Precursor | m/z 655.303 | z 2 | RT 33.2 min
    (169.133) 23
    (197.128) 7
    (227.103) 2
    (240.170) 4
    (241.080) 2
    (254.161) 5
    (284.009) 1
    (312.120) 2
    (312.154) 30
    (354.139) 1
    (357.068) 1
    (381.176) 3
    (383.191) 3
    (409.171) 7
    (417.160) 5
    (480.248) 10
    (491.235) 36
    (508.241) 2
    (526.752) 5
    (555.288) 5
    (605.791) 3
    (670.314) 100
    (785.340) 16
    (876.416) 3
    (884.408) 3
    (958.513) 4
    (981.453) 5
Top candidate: QEAPVDPRPEGD 0.99
PTMs: none | Formula: C54H84N16O22 | Bond coverage: 6 of 11 | Order taken from the database: Q1-E2, P7-R8, P9-D12
Fragment ions: 169.133 -> int(PV-CO), 197.128 -> int(PV), 227.103 -> int(PE), 241.080 -> b2-NH3, 254.161 -> int(PR), 312.120 -> b3-NH3, 312.154 -> int(PVD), 383.191 -> int(APVD), 409.171 -> b4-NH3, 417.160 -> y4, 491.235 -> y9 2+, 508.241 -> b5-NH3, 526.752 -> y10 2+, 670.314 -> y6, 785.340 -> y7, 876.416 -> b8-NH3, 884.408 -> y8, 981.453 -> y9

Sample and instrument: The sample was prepared from Homo sapiens. Fragmentation by HCD.